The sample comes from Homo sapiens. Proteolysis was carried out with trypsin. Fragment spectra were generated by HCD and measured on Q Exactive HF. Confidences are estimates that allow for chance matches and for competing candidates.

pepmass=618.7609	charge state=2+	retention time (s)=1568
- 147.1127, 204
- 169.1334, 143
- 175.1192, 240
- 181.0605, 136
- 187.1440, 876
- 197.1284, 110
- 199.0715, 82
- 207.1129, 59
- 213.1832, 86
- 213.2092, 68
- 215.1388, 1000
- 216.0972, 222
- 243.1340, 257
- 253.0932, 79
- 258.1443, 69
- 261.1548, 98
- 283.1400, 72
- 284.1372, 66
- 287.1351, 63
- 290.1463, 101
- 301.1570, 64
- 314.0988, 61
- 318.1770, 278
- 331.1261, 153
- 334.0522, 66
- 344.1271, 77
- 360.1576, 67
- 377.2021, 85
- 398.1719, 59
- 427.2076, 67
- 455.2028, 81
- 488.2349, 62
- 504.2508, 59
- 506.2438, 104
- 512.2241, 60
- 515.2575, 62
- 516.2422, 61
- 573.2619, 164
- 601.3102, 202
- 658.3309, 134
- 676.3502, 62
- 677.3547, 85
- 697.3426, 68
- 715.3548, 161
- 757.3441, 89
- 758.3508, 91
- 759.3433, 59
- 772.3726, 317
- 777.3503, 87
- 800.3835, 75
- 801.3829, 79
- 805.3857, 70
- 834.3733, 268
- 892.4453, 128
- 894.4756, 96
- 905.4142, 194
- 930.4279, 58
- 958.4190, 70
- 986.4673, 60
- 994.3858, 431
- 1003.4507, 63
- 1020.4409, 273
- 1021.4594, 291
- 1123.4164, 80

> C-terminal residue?
K (lysine).

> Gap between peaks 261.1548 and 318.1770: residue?
Between the peaks lies a gap of 57.0222, matching glycine (G), for which the residue mass is 57.0215.

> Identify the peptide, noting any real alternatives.
LEC[Cysteinyl]GGGPWGNK, probability 0.90

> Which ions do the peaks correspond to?
147.1127 y1, 215.1388 a2, 243.1340 b2, 261.1548 y2, 301.1570 y5++, 318.1770 y3, 455.2028 int(PWGN), 504.2508 y4, 601.3102 y5, 658.3309 y6, 715.3548 y7, 772.3726 y8, 994.3858 y9, 1123.4164 y10

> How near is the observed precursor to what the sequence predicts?
The error is +0.7 ppm, given a calculated m/z of 618.7604.

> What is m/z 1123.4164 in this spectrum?
m/z 1123.4164 is due to y10, that is, the last 10 residues (ECGGGPWGNK), charge 1+.